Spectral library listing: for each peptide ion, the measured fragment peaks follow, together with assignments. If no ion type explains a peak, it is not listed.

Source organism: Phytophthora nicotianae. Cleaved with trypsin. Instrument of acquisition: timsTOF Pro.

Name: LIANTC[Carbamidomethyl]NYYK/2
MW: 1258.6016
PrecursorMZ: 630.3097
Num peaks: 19
227.178 12 b2
310.182 20 y2
513.304 13 b5
517.218 16 y8^2+
539.195 15 internal-TC[Carbamidomethyl]NY
573.761 11 y9^2+
587.283 28 y4
730.294 14 y5-NH3
747.315 50 y5
848.365 152 y6
932.438 15 b8-H2O
945.382 16 y7-NH3
962.411 259 y7
1015.446 114 y8-H2O
1016.409 65 y8-NH3
1033.446 999 y8
1146.527 45 y9
1147.530 47 y9 13C
1259.619 213 p
Confidence in the match: 99%

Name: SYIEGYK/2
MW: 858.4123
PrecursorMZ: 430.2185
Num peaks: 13
243.135 13 internal-IE
251.106 17 b2
277.158 31 internal-YI
300.155 14 internal-IEG
310.177 13 y2
367.197 90 y3
478.228 120 y4-H2O
496.248 312 y4
591.317 28 y5-H2O
609.328 999 y5
695.305 42 b6-H2O
754.393 15 y6-H2O
772.394 257 y6
Confidence in the match: 98%

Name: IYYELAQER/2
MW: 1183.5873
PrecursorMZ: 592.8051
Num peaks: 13
249.164 56 a2
432.224 32 y3
440.223 17 b3
503.260 130 y4
569.275 25 b4
616.345 232 y5
682.339 10 b5
728.356 13 y6-NH3
745.385 357 y6
891.425 21 y7-NH3
908.452 999 y7
1054.496 19 y8-NH3
1071.523 323 y8
Confidence in the match: 99%

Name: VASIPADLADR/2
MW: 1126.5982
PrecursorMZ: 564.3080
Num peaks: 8
353.223 50 b4-H2O
361.178 11 y3
589.298 18 y5
660.332 41 y6
757.385 999 y7
870.479 58 y8
957.505 119 y9
1028.544 31 y10
Confidence in the match: 99%

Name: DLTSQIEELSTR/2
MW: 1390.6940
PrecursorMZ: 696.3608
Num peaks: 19
201.125 87 a2
363.204 75 y3
476.283 45 y4
479.259 52 y8-H2O^2+
531.780 45 y9^2+
573.796 159 y10-NH3^2+
605.330 119 y5
629.841 72 y11-H2O^2+
658.341 82 b6
687.355 64 p-H2O^2+
687.851 342 p-NH3^2+
734.373 909 y6
787.389 106 b7
829.445 41 y7-H2O
847.462 999 y7
916.434 111 b8
975.518 528 y8
1062.552 883 y9
1163.603 50 y10
Confidence in the match: 99%